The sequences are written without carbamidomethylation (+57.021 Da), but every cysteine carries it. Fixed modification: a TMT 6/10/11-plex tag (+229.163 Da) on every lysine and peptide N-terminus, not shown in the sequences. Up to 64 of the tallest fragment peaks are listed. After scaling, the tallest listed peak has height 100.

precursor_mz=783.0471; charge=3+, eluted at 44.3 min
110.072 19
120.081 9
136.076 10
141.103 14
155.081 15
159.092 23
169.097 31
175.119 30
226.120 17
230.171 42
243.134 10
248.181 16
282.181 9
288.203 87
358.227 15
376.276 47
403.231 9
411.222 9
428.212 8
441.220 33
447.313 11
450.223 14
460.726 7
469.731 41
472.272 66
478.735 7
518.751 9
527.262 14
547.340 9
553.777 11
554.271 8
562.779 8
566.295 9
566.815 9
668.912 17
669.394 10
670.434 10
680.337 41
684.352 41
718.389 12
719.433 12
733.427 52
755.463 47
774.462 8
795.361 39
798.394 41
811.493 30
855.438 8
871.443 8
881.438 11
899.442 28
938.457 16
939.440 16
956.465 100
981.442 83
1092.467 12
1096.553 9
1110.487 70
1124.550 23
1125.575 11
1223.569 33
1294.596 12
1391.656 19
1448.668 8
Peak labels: {"175.119": "y1", "288.203": "y2", "403.231": "y3", "566.295": "y4", "680.337": "y5", "795.361": "y6", "981.442": "y7", "1110.487": "y8", "1223.569": "y9", "1294.596": "y10", "1391.656": "y11", "1448.668": "y12", "358.227": "b1", "472.272": "b2", "684.352": "b4", "798.394": "b5", "899.442": "b6", "956.465": "b7", "1124.550": "b9", "1092.467": "y8-H2O", "881.438": "b6-H2O", "938.457": "b7-H2O", "939.440": "b7-NH3", "871.443": "a6", "1096.553": "a9", "141.103": "internal PA-CO", "155.081": "internal GP", "169.097": "internal PA", "226.120": "internal GPA", "243.134": "internal LE", "282.181": "internal PAL", "411.222": "internal PALE", "136.076": "imm Y", "159.092": "imm W", "230.171": "cleaved tag"}
Candidate sequences:
1. QNPDNTGPALEWDNYDLR - almost certain
Modifications: only the fixed ones; Monoisotopic mass: 2346.1079 Da; From protein: E3 SUMO-protein ligase RanBP2 (Ranbp2, A0A8I5YC36); Position in protein: 2088-2105; Organism: Rattus norvegicus; Observed mass: 2346.119 Da

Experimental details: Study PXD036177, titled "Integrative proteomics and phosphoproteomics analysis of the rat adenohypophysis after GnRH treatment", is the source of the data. The analysed material came from Rattus norvegicus. Experimental condition: material: adenohypophysis; multiplexed conditions: negative control and GnRH (gonadorelin) treated. Digest: trypsin. Data were collected with HCD fragmentation on Q Exactive HF.